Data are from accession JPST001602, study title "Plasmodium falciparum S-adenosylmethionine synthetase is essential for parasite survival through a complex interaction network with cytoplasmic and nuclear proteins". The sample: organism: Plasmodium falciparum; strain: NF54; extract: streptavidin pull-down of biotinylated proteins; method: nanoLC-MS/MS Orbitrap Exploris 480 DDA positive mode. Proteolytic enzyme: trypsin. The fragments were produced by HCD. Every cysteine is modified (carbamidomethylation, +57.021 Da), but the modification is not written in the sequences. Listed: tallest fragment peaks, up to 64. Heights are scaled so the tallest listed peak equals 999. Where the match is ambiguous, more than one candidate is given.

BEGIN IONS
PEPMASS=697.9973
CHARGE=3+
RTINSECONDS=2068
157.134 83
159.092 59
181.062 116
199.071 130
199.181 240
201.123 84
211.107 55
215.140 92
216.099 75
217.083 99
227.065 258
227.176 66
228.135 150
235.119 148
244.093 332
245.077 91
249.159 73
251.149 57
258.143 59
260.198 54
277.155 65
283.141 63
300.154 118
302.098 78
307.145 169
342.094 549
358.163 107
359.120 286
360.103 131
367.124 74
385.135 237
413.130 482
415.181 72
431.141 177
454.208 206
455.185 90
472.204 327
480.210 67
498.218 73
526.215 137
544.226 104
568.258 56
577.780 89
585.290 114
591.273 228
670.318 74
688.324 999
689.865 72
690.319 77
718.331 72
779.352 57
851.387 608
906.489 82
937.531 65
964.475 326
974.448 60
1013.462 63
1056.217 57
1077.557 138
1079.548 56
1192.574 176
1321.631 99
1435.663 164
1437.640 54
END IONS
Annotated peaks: y2 (307.15), y3 (454.21), y4 (591.27), y5 (688.32), y6 (851.39), y7 (964.48), y8 (1077.56), y9 (1192.57), y10 (1321.63), y11 (1435.66), y11++ (718.33), b2 (245.08), b3 (360.10), b4 (431.14), b5 (544.23), b2-H2O (227.07), b3-H2O (342.09), b4-H2O (413.13), b5-H2O (526.22), a2 (217.08), int(LI-CO) (199.18), int(NE-CO) (216.10), int(LI) (227.18), int(IN) (228.14), int(PH) (235.12), int(NE) (244.09), int(IY-CO) (249.16), int(IY) (277.16), int(DAL) (300.15), int(DDA) (302.10), int(EDI) (358.16), int(NED) (359.12), int(DDAL) (415.18), int(INED) (472.20)
Candidate peptides:
- EDDALINEDIIYPHFCK [99%]
PTMs: only the fixed ones; Mass error: +3.9 ppm; Order taken from the database: E1-D2, C16-K17